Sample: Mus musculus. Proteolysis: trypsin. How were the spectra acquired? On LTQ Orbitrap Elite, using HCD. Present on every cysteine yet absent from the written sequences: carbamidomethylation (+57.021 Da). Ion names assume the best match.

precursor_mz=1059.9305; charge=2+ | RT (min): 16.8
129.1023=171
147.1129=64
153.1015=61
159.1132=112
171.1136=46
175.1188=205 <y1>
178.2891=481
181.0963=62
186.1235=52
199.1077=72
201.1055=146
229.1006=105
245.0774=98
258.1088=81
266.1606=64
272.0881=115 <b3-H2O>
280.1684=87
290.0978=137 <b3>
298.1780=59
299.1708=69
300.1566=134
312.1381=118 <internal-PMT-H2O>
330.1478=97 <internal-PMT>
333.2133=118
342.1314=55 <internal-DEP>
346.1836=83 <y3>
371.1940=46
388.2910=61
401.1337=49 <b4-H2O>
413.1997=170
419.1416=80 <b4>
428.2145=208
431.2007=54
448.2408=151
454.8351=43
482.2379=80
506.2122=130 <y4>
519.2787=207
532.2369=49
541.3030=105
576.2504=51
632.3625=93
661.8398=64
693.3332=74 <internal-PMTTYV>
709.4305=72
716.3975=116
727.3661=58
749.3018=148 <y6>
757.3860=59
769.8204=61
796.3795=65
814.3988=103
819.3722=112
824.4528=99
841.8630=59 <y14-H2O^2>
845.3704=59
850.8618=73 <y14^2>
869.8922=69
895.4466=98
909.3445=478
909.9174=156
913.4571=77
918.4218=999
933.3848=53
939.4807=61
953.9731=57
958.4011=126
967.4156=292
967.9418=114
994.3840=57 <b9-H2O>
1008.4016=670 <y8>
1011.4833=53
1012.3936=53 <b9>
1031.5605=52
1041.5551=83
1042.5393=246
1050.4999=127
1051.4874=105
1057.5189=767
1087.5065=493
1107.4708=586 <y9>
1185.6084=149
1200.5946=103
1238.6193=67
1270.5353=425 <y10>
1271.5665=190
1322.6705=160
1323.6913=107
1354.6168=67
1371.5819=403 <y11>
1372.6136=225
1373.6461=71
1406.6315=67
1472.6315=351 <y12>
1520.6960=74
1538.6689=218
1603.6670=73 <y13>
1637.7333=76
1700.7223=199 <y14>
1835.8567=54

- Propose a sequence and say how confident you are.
  #1 SSDEPMTTYVVCNECGNR 99%
Likely co-fragmented peptide: ALDMSYDHKPEDEVELAR/2 at m/z 1059.50, with b3 300.1566, y6 716.3975, b8 933.3848, y9 1057.5189, y10 1185.6084, y11 1322.6705